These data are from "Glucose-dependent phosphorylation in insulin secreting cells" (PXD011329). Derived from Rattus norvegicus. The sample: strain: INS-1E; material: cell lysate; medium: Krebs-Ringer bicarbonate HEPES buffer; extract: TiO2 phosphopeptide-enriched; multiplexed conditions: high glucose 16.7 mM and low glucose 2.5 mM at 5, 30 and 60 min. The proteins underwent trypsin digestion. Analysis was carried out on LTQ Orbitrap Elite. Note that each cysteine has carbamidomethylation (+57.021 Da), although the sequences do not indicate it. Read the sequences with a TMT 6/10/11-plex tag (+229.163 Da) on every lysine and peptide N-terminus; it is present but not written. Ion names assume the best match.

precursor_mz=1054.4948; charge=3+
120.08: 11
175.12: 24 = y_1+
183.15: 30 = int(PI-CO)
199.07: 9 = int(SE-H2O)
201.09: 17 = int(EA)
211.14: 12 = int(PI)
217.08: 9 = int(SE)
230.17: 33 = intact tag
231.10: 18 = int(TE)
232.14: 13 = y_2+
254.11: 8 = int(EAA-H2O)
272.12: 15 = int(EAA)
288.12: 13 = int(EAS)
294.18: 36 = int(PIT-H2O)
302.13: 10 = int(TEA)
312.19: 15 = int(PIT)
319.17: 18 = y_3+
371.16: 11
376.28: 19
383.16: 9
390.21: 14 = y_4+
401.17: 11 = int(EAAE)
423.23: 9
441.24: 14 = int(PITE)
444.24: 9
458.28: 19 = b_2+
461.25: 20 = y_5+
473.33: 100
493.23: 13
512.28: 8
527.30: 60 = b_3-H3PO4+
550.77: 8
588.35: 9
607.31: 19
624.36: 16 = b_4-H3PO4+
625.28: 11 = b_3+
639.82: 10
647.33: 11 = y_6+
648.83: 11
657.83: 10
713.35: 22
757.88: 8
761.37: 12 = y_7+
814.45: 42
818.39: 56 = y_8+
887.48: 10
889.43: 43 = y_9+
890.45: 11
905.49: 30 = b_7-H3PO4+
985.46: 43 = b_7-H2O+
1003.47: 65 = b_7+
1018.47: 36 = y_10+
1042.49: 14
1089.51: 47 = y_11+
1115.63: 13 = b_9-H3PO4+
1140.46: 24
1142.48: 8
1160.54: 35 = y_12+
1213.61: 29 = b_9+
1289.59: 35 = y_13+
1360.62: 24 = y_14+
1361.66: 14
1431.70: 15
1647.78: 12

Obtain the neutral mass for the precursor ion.
The value is 3160.463 Da, the product of (m/z − 1.00728) and 3.

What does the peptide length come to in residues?
Peptide length = 29 residues.

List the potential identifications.
LDS(+79.97)PPPSPITEASEAAEAAEAGNWAASGR - firm

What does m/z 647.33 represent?
The signal at m/z 647.33 corresponds to y_6+, namely the last 6 residues (WAASGR), charge 1+.

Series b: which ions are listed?
b2, b3, b7 and b9.

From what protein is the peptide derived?
Tankyrase 1 binding protein 1 (Tnks1bp1, D3ZF26), residues 488 to 516.